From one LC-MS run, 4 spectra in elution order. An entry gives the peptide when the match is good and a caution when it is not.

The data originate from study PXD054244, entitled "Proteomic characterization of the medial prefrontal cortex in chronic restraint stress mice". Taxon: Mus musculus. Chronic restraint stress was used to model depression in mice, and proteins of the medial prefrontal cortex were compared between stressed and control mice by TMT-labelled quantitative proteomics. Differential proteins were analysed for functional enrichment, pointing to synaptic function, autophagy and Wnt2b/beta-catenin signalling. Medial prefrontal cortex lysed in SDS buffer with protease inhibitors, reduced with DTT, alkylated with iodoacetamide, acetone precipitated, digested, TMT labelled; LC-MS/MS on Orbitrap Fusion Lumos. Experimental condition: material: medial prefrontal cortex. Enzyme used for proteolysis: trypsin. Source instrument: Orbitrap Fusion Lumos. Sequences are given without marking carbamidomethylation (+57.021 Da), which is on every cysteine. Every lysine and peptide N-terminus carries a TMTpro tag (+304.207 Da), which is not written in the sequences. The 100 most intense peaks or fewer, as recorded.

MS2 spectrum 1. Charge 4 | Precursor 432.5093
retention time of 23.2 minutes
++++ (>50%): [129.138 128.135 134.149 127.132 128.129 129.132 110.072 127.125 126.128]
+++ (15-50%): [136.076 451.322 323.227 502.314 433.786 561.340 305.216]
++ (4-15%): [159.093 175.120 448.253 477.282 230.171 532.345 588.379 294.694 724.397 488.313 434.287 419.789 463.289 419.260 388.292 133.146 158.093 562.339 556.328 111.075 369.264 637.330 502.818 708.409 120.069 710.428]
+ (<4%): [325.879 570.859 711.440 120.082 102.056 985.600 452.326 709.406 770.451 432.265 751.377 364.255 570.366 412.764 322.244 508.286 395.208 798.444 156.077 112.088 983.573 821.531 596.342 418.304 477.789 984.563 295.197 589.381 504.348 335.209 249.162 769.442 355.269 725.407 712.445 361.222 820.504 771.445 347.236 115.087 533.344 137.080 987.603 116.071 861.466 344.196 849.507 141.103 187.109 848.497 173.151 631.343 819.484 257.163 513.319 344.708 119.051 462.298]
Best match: KEHYLSSVR
Certainty: 99%
Formula: C65[13C]14H129N17[15N]4O21
Calculated monoisotopic mass: 1726.0023 Da
Bond coverage: 7 of 8
Fragment ions: tag reporter = 129.138; tag reporter = 128.135; tag reporter = 134.149; tag reporter = 127.132; tag reporter = 128.129; tag reporter = 129.132; immonium H = 110.072; tag reporter = 127.125; tag reporter = 126.128; immonium Y = 136.076; b3++ = 502.314; y5 = 561.340; intact tag = 305.216; y1 = 175.120; y4 = 448.253; y6 = 724.397; tag reporter = 133.146; y1-NH3 = 158.093; y5 13C = 562.339; immonium H 13C = 111.075; b1++ = 369.264; b3++ 13C = 502.818; immonium E = 102.056; b3-H2O = 985.600; immonium R-NH3 = 112.088; b3+++ = 335.209; y3 = 361.222; immonium Y 13C = 137.080; y7 = 861.466; y3-NH3 = 344.196; SV internal = 187.109; y2-NH3 = 257.163

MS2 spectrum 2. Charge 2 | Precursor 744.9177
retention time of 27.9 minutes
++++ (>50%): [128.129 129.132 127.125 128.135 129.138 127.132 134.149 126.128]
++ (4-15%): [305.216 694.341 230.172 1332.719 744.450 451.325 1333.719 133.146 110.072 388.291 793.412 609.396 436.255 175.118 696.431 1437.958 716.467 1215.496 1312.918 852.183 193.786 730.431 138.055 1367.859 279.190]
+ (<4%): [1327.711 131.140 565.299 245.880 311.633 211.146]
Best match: MEEVSGTK
Certainty: 99%
Formula: C51[13C]14H111N11[15N]4O21S
Calculated monoisotopic mass: 1487.8151 Da
Bond coverage: 6 of 7
Fragment ions: tag reporter = 128.129; tag reporter = 129.132; tag reporter = 127.125; tag reporter = 128.135; tag reporter = 129.138; tag reporter = 127.132; tag reporter = 134.149; tag reporter = 126.128; intact tag = 305.216; b3 = 694.341; y1 = 451.325; tag reporter = 133.146; b4 = 793.412; y3 = 609.396; b1 = 436.255; y4 = 696.431; tag reporter = 131.140; b2 = 565.299

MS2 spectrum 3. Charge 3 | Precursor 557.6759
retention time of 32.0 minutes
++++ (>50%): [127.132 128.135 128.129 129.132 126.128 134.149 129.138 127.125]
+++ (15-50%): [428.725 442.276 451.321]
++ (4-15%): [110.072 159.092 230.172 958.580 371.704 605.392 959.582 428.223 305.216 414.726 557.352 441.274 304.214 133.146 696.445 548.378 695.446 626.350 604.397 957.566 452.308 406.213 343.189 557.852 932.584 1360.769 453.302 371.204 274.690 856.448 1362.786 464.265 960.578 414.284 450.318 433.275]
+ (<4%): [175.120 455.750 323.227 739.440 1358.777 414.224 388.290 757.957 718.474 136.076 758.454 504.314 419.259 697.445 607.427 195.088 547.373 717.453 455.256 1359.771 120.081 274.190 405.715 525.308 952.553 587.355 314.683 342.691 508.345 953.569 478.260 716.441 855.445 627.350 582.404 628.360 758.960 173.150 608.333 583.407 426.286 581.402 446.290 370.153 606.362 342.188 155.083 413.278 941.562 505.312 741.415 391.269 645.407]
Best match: GYTIPIDKR
Certainty: 45%
Runners-up: GYTIPLDKR (confidence 45%)
Mass alone cannot separate the I and L versions.
Fragment ions (top candidate): tag reporter = 127.132; tag reporter = 128.135; tag reporter = 128.129; tag reporter = 129.132; tag reporter = 126.128; tag reporter = 134.149; tag reporter = 129.138; tag reporter = 127.125; intact tag = 305.216; y2++ = 304.214; tag reporter = 133.146; b3 = 626.350; y5 = 932.584; y1 = 175.120; b4 = 739.440; immonium Y = 136.076; y2 = 607.427; b2 = 525.308; b3 13C = 627.350; b3-H2O = 608.333

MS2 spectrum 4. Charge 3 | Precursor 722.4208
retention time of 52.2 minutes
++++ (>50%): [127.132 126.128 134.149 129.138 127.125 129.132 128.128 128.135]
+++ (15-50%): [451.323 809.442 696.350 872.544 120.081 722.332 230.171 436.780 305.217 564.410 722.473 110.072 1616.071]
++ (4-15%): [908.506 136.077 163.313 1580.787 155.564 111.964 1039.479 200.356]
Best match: FDELVASNLPPNLK
Certainty: 90%
Formula: C87[13C]14H163N19[15N]4O28
Calculated monoisotopic mass: 2164.2389 Da
Bond coverage: 6 of 13
Fragment ions: tag reporter = 127.132; tag reporter = 126.128; tag reporter = 134.149; tag reporter = 129.138; tag reporter = 127.125; tag reporter = 129.132; tag reporter = 128.128; tag reporter = 128.135; y1 = 451.323; b4 = 809.442; b3 = 696.350; y5 = 872.544; immonium F = 120.081; y5++ = 436.780; intact tag = 305.217; y2 = 564.410; b5 = 908.506